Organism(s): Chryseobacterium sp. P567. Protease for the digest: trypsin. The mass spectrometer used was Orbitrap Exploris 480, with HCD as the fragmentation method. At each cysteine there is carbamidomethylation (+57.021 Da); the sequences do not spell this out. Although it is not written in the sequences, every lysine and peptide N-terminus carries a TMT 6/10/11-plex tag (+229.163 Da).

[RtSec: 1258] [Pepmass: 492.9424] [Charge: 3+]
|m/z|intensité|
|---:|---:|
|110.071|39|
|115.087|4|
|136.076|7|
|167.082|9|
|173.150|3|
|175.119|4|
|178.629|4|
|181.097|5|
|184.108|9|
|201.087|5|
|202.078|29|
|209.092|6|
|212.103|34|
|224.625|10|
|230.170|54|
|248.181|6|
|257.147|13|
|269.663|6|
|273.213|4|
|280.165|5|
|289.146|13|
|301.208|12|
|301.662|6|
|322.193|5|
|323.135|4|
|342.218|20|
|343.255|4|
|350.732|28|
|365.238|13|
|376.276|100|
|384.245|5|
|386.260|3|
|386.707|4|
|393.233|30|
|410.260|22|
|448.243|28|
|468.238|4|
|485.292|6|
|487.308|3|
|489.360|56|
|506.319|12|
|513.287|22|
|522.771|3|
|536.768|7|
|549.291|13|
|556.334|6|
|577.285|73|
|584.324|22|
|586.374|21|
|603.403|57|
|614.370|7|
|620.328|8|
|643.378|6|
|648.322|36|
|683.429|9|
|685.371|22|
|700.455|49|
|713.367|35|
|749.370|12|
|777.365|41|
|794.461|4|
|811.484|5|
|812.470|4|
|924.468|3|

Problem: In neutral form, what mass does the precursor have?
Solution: By the relation M = (m/z − 1.00728) × 3, M is 1475.805 Da.

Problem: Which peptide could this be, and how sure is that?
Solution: AM(ox)EAEPNLK
Certainty: 0.99
Lower-ranked matches: nothing close

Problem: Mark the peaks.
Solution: int PN-CO 184.11; int EA 201.09; int PN 212.10; tag ion 230.17; a_1 273.21; b_1 301.21; y_4-NH3++ 342.22; y_4++ 350.73; y_1 376.28; b_2-CH4SO 384.25; b_2 448.24; y_2 489.36; b_3-CH4SO 513.29; a_3 549.29; b_3 577.29; b_4-CH4SO 584.32; y_3-NH3 586.37; y_3 603.40; a_4 620.33; b_4 648.32; y_4-NH3 683.43; y_4 700.46; b_5-CH4SO 713.37; a_5 749.37; b_5 777.37; y_5-H2O 811.48; y_5-NH3 812.47; b_7-CH4SO 924.47

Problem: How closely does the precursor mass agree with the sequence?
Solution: Calculation gives m/z 492.9426, hence an error of -0.4 ppm.

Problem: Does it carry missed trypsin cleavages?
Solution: None present.

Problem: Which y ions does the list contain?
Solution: y1, y2, y3 and y4.

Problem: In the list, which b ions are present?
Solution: b1, b2, b3, b4 and b5.